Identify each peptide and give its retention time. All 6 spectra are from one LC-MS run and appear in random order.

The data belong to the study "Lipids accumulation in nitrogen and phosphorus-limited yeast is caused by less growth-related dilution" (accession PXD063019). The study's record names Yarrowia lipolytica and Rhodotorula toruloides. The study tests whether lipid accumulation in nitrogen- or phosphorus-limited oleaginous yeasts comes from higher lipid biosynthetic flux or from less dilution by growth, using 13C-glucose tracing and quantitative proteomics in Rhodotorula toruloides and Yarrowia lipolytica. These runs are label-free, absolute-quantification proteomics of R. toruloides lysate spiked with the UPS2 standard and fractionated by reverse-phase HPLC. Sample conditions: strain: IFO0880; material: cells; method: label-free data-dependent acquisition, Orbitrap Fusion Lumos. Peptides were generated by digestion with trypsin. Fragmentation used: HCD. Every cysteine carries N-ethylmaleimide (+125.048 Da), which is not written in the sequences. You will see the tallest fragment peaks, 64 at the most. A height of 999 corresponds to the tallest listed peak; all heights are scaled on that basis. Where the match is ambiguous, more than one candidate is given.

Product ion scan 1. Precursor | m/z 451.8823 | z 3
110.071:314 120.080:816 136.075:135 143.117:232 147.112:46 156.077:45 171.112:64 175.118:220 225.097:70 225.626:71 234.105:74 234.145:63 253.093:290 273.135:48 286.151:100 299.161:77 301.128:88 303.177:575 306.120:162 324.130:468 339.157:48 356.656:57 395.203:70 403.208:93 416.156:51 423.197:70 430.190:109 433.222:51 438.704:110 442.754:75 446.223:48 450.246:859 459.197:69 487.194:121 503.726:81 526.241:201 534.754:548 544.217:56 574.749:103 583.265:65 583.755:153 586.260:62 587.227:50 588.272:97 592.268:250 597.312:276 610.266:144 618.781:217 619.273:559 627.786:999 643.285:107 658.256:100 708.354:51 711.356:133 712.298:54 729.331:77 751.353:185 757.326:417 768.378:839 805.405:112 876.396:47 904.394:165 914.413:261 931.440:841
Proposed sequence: VADHYGNFFQR (confidence 0.99)
Annotated peaks: H immonium 110.071, F immonium 120.080, Y immonium 136.075, a2 143.117, b2 171.112, y1 175.118, int DH-CO 225.097, y3²⁺ 225.626, int DH 253.093, int HY-CO 273.135, y2-NH3 286.151, y4²⁺ 299.161, int HY 301.128, y2 303.177, int ADH 324.130, a4 395.203, int DHY 416.156, b4 423.197, y3-NH3 433.222, y3 450.246, int ADHY 487.194, b9²⁺ 526.241, y8²⁺ 534.754, y9-H2O²⁺ 583.265, y9-NH3²⁺ 583.755, b5 586.260, y9²⁺ 592.268, y4 597.312, y10-H2O²⁺ 618.781, y10-NH3²⁺ 619.273, y10²⁺ 627.786, b6 643.285, y5 711.356, a7 729.331, y6-NH3 751.353, b7 757.326, y6 768.378, a8 876.396, b8 904.394, y7-NH3 914.413, y7 931.440
RT (min): 43.3

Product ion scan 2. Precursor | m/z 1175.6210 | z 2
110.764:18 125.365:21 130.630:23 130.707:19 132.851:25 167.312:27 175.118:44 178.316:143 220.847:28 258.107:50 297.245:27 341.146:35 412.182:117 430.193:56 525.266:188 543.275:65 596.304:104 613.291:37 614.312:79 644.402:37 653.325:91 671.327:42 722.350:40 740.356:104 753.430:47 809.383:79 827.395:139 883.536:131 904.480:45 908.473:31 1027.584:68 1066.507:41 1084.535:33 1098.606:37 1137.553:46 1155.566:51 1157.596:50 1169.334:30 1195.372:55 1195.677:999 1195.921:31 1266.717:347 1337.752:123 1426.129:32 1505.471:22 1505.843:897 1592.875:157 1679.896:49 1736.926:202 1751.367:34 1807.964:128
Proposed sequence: DAAATIAGSSPAAAPAGSPAATLAALR (confidence 0.99)
Annotated peaks: y1 175.118, b3 258.107, b5-H2O 412.182, b5 430.193, b6-H2O 525.266, b6 543.275, b7-H2O 596.304, b7 614.312, y6 644.402, b8-H2O 653.325, b8 671.327, b9-H2O 740.356, y17²⁺ 753.430, b10-H2O 827.395, y9 883.536, y21²⁺ 904.480, y11 1027.584, b13-H2O 1066.507, b13 1084.535, b14-H2O 1137.553, b14 1155.566, y13 1195.677, y14 1266.717, y15 1337.752, y17 1505.843, y18 1592.875, y19 1679.896, y20 1736.926, y21 1807.964
RT (min): 74.5

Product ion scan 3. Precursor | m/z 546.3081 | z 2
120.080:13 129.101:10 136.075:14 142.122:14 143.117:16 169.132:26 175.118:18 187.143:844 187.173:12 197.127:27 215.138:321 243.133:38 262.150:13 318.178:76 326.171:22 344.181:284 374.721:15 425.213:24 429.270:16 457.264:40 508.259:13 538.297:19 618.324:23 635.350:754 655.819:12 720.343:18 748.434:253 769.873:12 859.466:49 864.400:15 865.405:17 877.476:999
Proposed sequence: TIELPLYSR (confidence 0.99)
Annotated peaks: Y immonium 136.075, y1 175.118, a2 187.143, b2-H2O 197.127, b2 215.138, int IE 243.133, y2 262.150, y5²⁺ 318.178, b3-H2O 326.171, b3 344.181, y6²⁺ 374.721, y3 425.213, a4 429.270, b4 457.264, y4 538.297, y5-NH3 618.324, y5 635.350, y6 748.434, y7-H2O 859.466, y7 877.476
RT (min): 64.5

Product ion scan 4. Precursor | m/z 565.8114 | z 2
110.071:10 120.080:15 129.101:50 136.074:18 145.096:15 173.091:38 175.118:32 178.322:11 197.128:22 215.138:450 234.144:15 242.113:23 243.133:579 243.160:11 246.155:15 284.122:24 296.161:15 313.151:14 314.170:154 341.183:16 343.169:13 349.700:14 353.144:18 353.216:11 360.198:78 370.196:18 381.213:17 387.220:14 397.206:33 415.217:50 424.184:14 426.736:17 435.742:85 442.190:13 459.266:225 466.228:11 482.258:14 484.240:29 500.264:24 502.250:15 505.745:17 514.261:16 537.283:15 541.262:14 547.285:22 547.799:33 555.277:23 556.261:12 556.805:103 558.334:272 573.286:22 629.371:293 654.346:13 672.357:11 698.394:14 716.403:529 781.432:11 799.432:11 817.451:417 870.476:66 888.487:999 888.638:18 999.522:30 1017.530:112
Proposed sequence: LEATSAVVNAR (confidence 0.99)
Annotated peaks: int AT-CO 145.096, int AT 173.091, y1 175.118, a2 215.138, b2 243.133, y2 246.155, b3-H2O 296.161, b3 314.170, y3-NH3 343.169, y7-H2O²⁺ 349.700, y3 360.198, a4 387.220, b4-H2O 397.206, b4 415.217, y9-H2O²⁺ 435.742, y4 459.266, b5-H2O 484.240, y10-H2O²⁺ 500.264, b5 502.250, b6-H2O 555.277, prec-H2O²⁺ 556.805, y5 558.334, b6 573.286, y6 629.371, b7-H2O 654.346, b7 672.357, y7-H2O 698.394, y7 716.403, y8-H2O 799.432, y8 817.451, y9-H2O 870.476, y9 888.487, y10-H2O 999.522, y10 1017.530
RT (min): 34.8

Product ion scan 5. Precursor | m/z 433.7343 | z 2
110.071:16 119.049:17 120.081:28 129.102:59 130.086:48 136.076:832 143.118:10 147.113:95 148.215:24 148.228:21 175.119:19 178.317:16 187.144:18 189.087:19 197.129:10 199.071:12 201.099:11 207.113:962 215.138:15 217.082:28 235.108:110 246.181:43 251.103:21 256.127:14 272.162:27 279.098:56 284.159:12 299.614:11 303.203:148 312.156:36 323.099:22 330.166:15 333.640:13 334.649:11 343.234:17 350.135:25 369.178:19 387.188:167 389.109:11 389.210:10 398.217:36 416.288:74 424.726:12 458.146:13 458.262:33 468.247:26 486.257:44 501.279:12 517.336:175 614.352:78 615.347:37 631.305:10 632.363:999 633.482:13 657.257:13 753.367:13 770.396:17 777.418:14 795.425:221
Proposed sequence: AYDTLGVK (confidence 0.99)
Annotated peaks: y1-H2O 129.102, y1-NH3 130.086, Y immonium 136.076, y1 147.113, int TL-CO 187.144, int DT-CO 189.087, int TL-H2O 197.129, int DT-H2O 199.071, a2 207.113, int TL 215.138, int DT 217.082, b2 235.108, y2 246.181, int YD-CO 251.103, int TLG 272.162, int YD 279.098, y3 303.203, int DTL-H2O 312.156, int DTL 330.166, b3 350.135, int DTLG 387.188, y7-H2O²⁺ 389.210, y7²⁺ 398.217, y4 416.288, prec-H2O²⁺ 424.726, y5 517.336, y6-H2O 614.352, y6 632.363, y7-H2O 777.418, y7 795.425
RT (min): 33.9

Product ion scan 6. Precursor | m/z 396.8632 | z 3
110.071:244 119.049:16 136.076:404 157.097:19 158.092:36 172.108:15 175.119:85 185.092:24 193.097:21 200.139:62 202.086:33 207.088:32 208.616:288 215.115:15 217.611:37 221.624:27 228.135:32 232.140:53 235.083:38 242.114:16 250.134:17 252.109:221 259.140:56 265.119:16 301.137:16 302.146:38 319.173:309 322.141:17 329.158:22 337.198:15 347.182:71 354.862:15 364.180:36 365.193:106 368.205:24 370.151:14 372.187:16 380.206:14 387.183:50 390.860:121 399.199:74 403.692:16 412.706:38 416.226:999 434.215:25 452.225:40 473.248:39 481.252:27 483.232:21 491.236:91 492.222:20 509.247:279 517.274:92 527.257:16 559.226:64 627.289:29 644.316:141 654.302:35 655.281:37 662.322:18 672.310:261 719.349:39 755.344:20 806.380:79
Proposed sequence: HNISGYTPSGR (confidence 0.99)
Annotated peaks: H immonium 110.071, Y immonium 136.076, int PS-CO 157.097, y1-NH3 158.092, y1 175.119, int PS 185.092, int NI-CO 200.139, y4²⁺ 208.616, y2-NH3 215.115, b4-H2O²⁺ 217.611, int NI 228.135, y2 232.140, b2-NH3 235.083, int PSG 242.114, y5-H2O²⁺ 250.134, b2 252.109, y5²⁺ 259.140, int YT 265.119, y3-NH3 302.146, y3 319.173, int GYT 322.141, a3 337.198, b3-H2O 347.182, b3 365.193, int NISG 372.187, b7²⁺ 387.183, prec-H2O³⁺ 390.860, y4-NH3 399.199, y8-H2O²⁺ 403.692, y4 416.226, b4-H2O 434.215, b4 452.225, a5 481.252, b5-H2O 491.236, b5-NH3 492.222, b5 509.247, y5 517.274, a6 644.316, b6-H2O 654.302, b6-NH3 655.281, y6-H2O 662.322, b6 672.310, y7-H2O 719.349, b7-H2O 755.344, y8-H2O 806.380
RT (min): 20.5